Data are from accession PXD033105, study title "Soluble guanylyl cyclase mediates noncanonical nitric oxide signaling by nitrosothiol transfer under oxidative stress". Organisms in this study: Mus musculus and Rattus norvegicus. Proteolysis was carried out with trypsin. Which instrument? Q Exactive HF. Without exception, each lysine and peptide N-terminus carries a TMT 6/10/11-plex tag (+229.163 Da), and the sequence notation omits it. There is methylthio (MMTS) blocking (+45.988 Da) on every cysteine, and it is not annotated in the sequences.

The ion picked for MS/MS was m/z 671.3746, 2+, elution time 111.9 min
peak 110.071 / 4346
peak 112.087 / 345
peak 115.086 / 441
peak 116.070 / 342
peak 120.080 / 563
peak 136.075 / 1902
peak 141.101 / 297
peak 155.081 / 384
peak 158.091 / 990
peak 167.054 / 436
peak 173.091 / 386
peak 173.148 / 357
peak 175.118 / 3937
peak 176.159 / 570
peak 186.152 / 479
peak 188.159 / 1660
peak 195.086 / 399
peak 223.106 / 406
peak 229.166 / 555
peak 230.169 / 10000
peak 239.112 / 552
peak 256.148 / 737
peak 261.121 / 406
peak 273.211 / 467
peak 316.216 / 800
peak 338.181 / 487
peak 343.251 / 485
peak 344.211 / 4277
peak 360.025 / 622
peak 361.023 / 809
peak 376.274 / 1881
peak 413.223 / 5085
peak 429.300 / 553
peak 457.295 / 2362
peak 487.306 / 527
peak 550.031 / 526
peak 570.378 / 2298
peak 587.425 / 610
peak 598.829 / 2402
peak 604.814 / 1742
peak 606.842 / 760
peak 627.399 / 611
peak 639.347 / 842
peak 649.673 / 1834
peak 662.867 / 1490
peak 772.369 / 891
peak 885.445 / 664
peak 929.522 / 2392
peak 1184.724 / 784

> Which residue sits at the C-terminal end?
R, arginine.

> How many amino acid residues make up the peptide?
Residue count: 9.

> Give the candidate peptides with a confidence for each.
NILPFDHTR (prob. 0.99)

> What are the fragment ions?
y1 175.118
y3 413.223
y6 772.369
y7 885.445
b1 344.211
b2 457.295
b3 570.378
b6 929.522
y1-NH3 158.091
a1 316.216
a2 429.300
p-NH3²⁺ 662.867
int HT 239.112
immonium H 110.071
immonium R-NH3 112.087
immonium F 120.080
whole tag 230.169

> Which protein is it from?
Tyrosine-protein phosphatase non-receptor type 11 (Ptpn11, P35235, Mus musculus), residues 281 to 289; number of other genes with the same peptide: 2.